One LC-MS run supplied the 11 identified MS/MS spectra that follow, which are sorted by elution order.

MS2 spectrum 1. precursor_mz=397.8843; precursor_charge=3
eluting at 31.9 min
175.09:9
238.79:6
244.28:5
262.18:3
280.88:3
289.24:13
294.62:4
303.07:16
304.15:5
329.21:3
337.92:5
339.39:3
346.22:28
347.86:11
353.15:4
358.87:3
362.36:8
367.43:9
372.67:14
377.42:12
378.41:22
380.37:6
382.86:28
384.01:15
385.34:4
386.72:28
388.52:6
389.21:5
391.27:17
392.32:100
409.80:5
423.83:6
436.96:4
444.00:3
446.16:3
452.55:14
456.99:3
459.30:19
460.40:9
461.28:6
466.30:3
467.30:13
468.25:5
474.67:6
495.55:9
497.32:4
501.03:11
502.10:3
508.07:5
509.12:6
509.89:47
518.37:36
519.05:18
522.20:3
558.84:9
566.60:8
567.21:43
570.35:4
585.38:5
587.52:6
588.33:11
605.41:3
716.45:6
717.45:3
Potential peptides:
1. RYREQLGNR, probability 0.99
Peak annotations: y(1)+ = 175.09; y(2)+ = 289.24; b(4)++ or b(2)-NH3+ = 303.07; y(3)+ = 346.22; b(5)++ = 367.43; p-H2O+++ = 392.32; y(7)++ = 436.96; b(7)++ = 452.55; y(4)+ = 459.30; y(8)++ = 518.37; b(4)+ = 605.41

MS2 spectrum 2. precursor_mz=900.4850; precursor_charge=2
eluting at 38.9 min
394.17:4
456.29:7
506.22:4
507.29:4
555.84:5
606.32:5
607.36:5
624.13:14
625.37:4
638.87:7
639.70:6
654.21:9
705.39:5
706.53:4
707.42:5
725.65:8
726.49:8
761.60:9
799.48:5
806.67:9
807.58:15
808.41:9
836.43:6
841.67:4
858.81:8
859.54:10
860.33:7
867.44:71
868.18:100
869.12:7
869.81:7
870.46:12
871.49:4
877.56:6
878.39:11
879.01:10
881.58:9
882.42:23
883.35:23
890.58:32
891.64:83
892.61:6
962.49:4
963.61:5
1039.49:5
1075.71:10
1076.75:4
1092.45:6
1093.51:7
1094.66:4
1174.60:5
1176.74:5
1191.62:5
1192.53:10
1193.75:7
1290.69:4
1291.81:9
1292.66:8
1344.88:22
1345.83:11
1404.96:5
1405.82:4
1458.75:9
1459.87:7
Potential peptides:
1. KGRNPATGQEIMIAASR, probability 0.99
Peak annotations: y(7)+ = 761.60; y(8)+ = 890.58; p-H2O++ = 891.64; y(10)+ = 1075.71; y(10)+ 13C = 1076.75; y(11)+ = 1176.74; y(13)+ = 1344.88; y(13)+ 13C = 1345.83; y(14)+ = 1458.75; y(14)+ 13C = 1459.87

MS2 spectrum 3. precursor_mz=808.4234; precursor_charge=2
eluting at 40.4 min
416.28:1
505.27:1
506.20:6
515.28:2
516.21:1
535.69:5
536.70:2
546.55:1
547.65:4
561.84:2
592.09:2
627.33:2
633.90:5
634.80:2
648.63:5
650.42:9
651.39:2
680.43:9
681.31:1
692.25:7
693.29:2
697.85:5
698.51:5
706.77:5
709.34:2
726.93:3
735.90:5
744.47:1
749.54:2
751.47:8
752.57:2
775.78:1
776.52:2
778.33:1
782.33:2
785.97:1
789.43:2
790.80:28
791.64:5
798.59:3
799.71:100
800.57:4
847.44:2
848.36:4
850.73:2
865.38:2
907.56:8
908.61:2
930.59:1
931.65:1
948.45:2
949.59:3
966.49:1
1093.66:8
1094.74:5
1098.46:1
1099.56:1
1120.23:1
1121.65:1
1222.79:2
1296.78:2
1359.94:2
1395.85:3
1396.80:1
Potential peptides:
1. QQHEWGVTPHLVGK, probability 0.99
Peak annotations: b(4)-NH3+ = 506.20; y(6)+ = 650.42; y(6)+ 13C = 651.39; y(12)++ = 680.43; b(5)-NH3+ = 692.25; b(5)-NH3+ 13C = 693.29; y(7)+ = 751.47; y(7)+ 13C = 752.57; p-H2O++ = 799.71; b(7)-NH3+ = 848.36; b(7)+ = 865.38; y(9)+ = 907.56; y(9)+ 13C = 908.61; b(8)-NH3+ = 949.59; y(10)+ = 1093.66; y(10)+ 13C = 1094.74; y(11)+ = 1222.79; b(12)-NH3+ = 1395.85; b(12)-NH3+ 13C = 1396.80

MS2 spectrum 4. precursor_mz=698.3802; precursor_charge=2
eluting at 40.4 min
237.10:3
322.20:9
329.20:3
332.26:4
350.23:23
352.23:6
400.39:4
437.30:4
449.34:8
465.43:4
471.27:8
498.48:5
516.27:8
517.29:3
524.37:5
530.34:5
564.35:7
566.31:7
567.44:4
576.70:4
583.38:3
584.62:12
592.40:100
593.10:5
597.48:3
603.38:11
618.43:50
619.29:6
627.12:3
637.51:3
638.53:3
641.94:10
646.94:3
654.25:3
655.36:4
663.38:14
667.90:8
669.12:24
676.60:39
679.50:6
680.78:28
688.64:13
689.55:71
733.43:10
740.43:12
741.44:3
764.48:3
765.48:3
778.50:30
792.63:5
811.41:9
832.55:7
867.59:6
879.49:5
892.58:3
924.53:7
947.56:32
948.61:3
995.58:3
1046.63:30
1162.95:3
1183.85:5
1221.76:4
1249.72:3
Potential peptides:
1. IVHVDVDPSSISK, probability 0.99
Peak annotations: a(3)+ = 322.20; y(3)-H2O+ = 329.20; b(3)-H2O+ = 332.26; b(3)+ = 350.23; b(4)+ = 449.34; b(5)+ = 564.35; y(11)++ = 592.40; y(6)+ = 618.43; y(6)+ 13C = 619.29; y(12)++ = 641.94; b(6)+ = 663.38; p-H2O++ = 689.55; y(7)+ = 733.43; b(7)+ = 778.50; y(8)+ = 832.55; y(9)+ = 947.56; y(9)+ 13C = 948.61; y(10)+ = 1046.63; a(12)+ = 1221.76; b(12)+ = 1249.72

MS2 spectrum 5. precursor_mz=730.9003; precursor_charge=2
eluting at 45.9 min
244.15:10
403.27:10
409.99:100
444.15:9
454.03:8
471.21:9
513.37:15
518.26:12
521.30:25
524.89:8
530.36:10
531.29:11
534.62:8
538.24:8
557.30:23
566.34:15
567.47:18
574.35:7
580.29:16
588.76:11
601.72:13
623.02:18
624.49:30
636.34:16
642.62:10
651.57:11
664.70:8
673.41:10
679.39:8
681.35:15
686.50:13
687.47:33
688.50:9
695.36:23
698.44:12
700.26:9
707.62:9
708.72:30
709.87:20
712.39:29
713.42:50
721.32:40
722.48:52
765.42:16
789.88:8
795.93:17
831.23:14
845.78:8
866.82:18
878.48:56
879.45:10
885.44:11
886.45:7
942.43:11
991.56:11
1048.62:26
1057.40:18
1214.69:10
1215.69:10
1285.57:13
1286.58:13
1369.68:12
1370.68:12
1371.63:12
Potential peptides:
1. VNAQGIIEDARFK, probability 0.99
Peak annotations: y(4)+ = 521.30; y(9)++ = 524.89; b(6)-NH3+ = 566.34; y(11)++ = 624.49; y(5)+ = 636.34; b(7)-NH3+ = 679.39; y(12)++ = 681.35; y(6)+ = 765.42; y(7)+ = 878.48; y(7)+ 13C = 879.45; y(8)+ = 991.56; y(9)+ = 1048.62

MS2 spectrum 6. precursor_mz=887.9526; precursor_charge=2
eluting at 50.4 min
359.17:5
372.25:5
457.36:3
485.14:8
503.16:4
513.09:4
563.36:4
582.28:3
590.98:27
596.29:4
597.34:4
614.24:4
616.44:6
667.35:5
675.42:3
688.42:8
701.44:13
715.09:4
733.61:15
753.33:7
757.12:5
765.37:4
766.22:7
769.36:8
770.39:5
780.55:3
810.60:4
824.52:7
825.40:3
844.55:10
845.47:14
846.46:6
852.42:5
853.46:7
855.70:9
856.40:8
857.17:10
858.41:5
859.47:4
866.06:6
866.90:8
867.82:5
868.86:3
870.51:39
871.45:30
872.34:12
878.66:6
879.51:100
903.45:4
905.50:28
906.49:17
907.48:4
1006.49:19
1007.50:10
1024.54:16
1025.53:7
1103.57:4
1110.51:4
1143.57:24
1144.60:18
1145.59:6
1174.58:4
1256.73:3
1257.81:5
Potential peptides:
1. NMTATLHTPTFQIGSR, probability 0.90
Peak annotations: b(6)-H2O+ = 614.24; y(14)++ = 765.37; b(7)+ = 769.36; b(7)+ 13C = 770.39; b(8)-H2O+ = 852.42; b(8)-NH3+ = 853.46; b(8)+ = 870.51; y(8)+ = 905.50; y(8)+ 13C = 906.49; y(9)+ = 1006.49; y(9)+ 13C = 1007.50; y(10)+ = 1143.57; y(10)+ 13C = 1144.60; y(11)+ = 1256.73

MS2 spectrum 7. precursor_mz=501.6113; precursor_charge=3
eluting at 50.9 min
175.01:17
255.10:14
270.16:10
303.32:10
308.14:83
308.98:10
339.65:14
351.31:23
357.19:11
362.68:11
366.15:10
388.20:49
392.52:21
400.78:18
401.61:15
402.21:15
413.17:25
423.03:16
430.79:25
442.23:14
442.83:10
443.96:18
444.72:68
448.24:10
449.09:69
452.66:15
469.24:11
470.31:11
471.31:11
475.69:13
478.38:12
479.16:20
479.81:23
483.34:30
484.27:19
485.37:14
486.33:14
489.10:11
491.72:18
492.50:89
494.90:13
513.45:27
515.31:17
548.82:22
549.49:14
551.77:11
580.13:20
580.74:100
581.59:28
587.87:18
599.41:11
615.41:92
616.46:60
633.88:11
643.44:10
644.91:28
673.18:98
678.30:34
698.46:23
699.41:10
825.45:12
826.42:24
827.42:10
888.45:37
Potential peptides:
1. HLPSNEPIPMLVR, probability 0.90
Peak annotations: y(1)+ = 175.01; y(5)++ = 308.14; b(6)++ = 339.65; b(7)++ = 388.20; y(7)++ = 413.17; b(8)++ = 444.72; y(5)+ or b(11)++ = 615.41; b(6)+ = 678.30; y(7)+ = 825.45; b(8)+ = 888.45

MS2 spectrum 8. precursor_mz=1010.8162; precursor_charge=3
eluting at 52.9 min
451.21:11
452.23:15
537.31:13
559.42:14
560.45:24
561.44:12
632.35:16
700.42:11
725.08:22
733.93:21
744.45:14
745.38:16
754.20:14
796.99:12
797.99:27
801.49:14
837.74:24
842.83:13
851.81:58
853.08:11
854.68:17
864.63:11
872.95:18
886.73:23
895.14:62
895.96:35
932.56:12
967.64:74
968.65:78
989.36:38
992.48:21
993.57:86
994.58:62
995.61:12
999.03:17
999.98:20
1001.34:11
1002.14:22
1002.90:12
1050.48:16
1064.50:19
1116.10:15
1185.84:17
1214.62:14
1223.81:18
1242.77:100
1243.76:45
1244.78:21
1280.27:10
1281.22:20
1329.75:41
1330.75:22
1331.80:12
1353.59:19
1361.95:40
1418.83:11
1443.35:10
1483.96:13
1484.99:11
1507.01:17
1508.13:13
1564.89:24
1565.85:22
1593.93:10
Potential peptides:
1. SMNQSLGADRSAGAAFHSPNVMGTGIYYK, probability 0.90
Peak annotations: y(13)++ = 733.93; y(6)+ = 744.45; b(24)+++ = 796.99; y(7)+ = 801.49; b(17)++ = 851.81; b(18)++ = 895.14; y(8)+ = 932.56; b(21)++ = 1050.48; y(20)++ = 1064.50; y(23)++ or b(24)-H2O++ = 1185.84; y(11)+ = 1242.77; y(11)+ 13C = 1243.76; y(12)+ = 1329.75; y(12)+ 13C = 1330.75; b(16)+ = 1564.89; b(16)+ 13C = 1565.85

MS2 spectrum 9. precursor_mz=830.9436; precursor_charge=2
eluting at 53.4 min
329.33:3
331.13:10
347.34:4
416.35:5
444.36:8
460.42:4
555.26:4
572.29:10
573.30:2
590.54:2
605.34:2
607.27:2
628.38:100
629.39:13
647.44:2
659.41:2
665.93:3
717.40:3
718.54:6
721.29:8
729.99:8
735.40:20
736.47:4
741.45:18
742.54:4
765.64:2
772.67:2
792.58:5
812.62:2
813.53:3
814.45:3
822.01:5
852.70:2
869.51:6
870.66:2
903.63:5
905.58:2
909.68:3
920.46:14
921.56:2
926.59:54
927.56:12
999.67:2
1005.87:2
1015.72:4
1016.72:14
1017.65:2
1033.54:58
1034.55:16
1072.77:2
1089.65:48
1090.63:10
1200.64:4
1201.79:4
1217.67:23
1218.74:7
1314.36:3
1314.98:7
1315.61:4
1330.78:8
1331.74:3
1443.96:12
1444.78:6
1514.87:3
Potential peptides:
1. MAQIQYGQIPALEAK, probability 0.99
Peak annotations: y(3)-H2O+ = 329.33; b(3)+ = 331.13; y(3)+ = 347.34; a(4)+ = 416.35; b(4)+ = 444.36; y(4)+ = 460.42; b(5)-NH3+ = 555.26; b(5)+ = 572.29; b(5)+ 13C = 573.30; y(6)+ = 628.38; y(6)+ 13C = 629.39; y(12)++ = 665.93; b(6)-H2O+ = 717.40; y(13)++ = 729.99; b(6)+ = 735.40; b(6)+ 13C = 736.47; y(7)+ = 741.45; y(7)+ 13C = 742.54; p-H2O++ = 822.01; y(8)+ = 869.51; y(8)+ 13C = 870.66; b(8)+ = 920.46; b(8)+ 13C = 921.56; y(9)+ = 926.59; y(9)+ 13C = 927.56; b(9)+ = 1033.54; b(9)+ 13C = 1034.55; y(10)+ = 1089.65; y(10)+ 13C = 1090.63; y(11)-NH3+ = 1200.64; y(11)-NH3+ 13C = 1201.79; y(11)+ = 1217.67; y(11)+ 13C = 1218.74; y(12)+ = 1330.78; y(12)+ 13C = 1331.74; b(13)+ = 1443.96; b(13)+ 13C = 1444.78; b(14)+ = 1514.87

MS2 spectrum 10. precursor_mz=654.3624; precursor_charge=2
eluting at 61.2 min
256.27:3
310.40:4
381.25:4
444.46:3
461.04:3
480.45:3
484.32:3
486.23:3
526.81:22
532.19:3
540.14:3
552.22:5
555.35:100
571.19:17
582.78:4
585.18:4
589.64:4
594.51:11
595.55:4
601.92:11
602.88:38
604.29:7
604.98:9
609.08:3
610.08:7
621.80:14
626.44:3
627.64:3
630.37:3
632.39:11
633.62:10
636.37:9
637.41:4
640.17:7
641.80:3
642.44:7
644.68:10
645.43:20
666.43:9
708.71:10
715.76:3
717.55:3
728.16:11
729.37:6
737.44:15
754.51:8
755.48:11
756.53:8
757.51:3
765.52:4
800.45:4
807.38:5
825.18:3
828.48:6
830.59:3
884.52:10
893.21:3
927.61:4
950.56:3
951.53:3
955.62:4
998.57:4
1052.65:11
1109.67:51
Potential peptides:
1. VVGPAFAWVAYK, probability 0.99
Peak annotations: b(3)+ = 256.27; y(3)+ = 381.25; y(4)+ = 480.45; y(9)++ = 526.81; y(10)++ = 555.35; y(11)++ = 604.98; b(7)+ = 642.44; p-H2O++ = 645.43; y(5)+ = 666.43; y(6)+ = 737.44; a(8)+ = 800.45; b(8)+ = 828.48; y(7)+ = 884.52; b(9)+ = 927.61; y(8)+ = 955.62; b(10)+ = 998.57; y(9)+ = 1052.65; y(10)+ = 1109.67

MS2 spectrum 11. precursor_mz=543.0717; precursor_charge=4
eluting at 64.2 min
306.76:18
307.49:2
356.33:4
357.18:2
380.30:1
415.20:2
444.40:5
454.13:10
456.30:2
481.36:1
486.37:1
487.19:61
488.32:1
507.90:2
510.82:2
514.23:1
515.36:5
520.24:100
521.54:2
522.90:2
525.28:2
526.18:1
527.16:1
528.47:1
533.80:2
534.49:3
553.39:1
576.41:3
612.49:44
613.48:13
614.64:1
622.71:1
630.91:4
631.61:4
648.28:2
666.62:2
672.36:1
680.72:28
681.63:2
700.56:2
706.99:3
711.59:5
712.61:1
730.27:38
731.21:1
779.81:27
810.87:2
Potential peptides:
1. KLGHMPELVPSAVVVPAGIVR, probability 0.90
Peak annotations: y(6)++ = 306.76; y(7)++ = 356.33; y(4)+ = 444.40; b(8)++ or b(13)+++ = 454.13; b(14)+++ = 487.19; y(5)+ = 515.36; b(15)+++ = 520.24; y(11)++ = 534.49; y(6)+ = 612.49; y(6)+ 13C = 613.48; b(12)++ = 630.91; b(13)++ = 680.72; y(7)+ = 711.59; y(7)+ 13C = 712.61; b(14)++ = 730.27; b(15)++ = 779.81

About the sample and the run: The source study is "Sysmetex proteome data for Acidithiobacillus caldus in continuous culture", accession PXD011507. Material from Acidithiobacillus caldus was analysed. Reference proteome of the acidophilic sulfur-oxidising bacterium Acidithiobacillus caldus grown axenically in continuous culture, part of a biomining project studying planktonic and biofilm cells of single and mixed acidophile cultures on chalcopyrite. Sample conditions: strain: DSM 8584; genome: GCF_000175575.2; setting: axenic continuous culture, 38 °C; medium: Mackintosh basal salt medium with 5 mM potassium tetrathionate, pH 2.0. The peptides result from digestion with trypsin. Instrument used: LTQ Orbitrap Elite. Fragmentation used: CID. The fragment scans are low resolution (about ±0.5 m/z).